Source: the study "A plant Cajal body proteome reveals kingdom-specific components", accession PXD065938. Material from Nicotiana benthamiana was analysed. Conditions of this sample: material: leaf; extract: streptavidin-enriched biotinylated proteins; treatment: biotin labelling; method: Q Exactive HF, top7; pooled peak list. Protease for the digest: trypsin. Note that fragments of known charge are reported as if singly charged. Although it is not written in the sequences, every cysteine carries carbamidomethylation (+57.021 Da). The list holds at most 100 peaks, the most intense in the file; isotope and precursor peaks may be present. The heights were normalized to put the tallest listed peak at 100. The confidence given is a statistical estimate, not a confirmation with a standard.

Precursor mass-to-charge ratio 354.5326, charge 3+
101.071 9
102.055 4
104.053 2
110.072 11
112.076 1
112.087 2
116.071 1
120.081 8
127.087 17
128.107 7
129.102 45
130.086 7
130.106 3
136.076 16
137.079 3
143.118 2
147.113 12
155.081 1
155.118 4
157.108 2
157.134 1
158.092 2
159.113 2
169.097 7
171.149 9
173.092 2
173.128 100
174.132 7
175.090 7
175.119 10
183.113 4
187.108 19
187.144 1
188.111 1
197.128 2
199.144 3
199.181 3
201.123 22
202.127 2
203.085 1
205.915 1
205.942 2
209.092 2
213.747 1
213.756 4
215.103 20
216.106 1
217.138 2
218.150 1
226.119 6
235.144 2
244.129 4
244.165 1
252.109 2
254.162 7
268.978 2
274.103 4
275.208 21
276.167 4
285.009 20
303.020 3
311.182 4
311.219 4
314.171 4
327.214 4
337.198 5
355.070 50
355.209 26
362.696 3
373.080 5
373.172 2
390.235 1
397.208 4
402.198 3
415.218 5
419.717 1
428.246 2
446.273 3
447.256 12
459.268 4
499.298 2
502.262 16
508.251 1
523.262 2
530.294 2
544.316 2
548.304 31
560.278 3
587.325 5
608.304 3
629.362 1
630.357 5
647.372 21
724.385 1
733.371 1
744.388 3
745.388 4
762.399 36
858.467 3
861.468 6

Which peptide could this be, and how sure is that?
TVVDVTGDKK
Match probability: 99%

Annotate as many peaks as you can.
y1-H2O 129.102; y1-NH3 130.086; y1-H2O M+1 130.106; y1 147.113; int(VV-CO) 171.149; a2 173.128; a2 M+1 174.132; b2-H2O 183.113; y3-NH3^2 187.108; int(VV) 199.144; b2 201.123; b2 M+1 202.127; int(VD) 215.103; int(VD) M+1 216.106; int(DK) 244.129; int(TGD) 274.103; y2 275.208; int(VVD) 314.171; int(DVTG) 373.172; y3 390.235; b4-H2O 397.208; int(TGDK) 402.198; b4 415.218; y4 447.256; y5-H2O 530.294; y5 548.304; y6-H2O 629.362; y6 647.372; y7-H2O 744.388; y7 762.399; y8 861.468